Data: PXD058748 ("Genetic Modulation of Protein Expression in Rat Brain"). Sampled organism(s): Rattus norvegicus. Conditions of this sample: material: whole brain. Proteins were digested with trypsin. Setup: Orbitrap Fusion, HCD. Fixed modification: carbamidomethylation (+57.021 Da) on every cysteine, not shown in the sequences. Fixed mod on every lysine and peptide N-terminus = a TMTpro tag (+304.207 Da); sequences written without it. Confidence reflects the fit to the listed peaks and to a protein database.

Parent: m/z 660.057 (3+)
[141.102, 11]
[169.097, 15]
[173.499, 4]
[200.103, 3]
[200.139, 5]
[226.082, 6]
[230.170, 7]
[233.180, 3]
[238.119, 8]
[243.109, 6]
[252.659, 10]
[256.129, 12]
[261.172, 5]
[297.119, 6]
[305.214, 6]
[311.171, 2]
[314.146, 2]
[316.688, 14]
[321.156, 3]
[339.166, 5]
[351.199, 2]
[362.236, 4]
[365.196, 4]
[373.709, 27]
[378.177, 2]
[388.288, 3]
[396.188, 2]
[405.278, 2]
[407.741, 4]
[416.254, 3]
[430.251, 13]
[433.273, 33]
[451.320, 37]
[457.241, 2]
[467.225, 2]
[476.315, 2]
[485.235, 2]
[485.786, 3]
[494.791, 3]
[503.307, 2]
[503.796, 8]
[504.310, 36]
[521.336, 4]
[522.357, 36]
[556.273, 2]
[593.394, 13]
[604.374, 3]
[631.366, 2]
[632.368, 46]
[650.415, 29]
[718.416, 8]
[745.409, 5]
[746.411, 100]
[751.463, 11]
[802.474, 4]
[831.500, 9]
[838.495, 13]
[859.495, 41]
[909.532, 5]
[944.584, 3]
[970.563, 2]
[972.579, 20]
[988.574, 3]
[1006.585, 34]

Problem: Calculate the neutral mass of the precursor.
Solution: 1977.149 Da = 3 × (m/z − 1.00728).

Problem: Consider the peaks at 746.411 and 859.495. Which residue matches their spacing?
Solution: Spacing 113.084 -> leucine or isoleucine (L/I), residue mass 113.084.

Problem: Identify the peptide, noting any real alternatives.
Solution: GAAQNIIPASTGAAK
Assignment confidence: confident

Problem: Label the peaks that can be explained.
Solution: {"PA-CO internal": 141.10, "PA internal": 169.10, "AQ internal": 200.10, "PAS-H2O internal": 238.12, "QN internal": 243.11, "PAS internal": 256.13, "whole tag": 305.21, "AQN internal": 314.15, "b1": 362.24, "a2": 405.28, "b2": 433.27, "y1": 451.32, "a3": 476.32, "PASTGA internal": 485.24, "y8-H2O²⁺": 494.79, "y8²⁺": 503.80, "b3": 504.31, "y2": 522.36, "y3": 593.39, "a4": 604.37, "b4": 632.37, "y4": 650.42, "a5": 718.42, "b5": 746.41, "y5": 751.46, "a6": 831.50, "y6": 838.50, "b6": 859.50, "y7": 909.53, "a7": 944.58, "b7": 972.58, "y8-H2O": 988.57, "y8": 1006.59}

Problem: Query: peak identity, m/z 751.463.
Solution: At m/z 751.463: y5, corresponding to the last 5 residues (TGAAK), charge 1+.

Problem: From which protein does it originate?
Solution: Glyceraldehyde-3-phosphate dehydrogenase (Gapdh, P04797), residues 199 to 213; it is shared, with other genes numbering 11.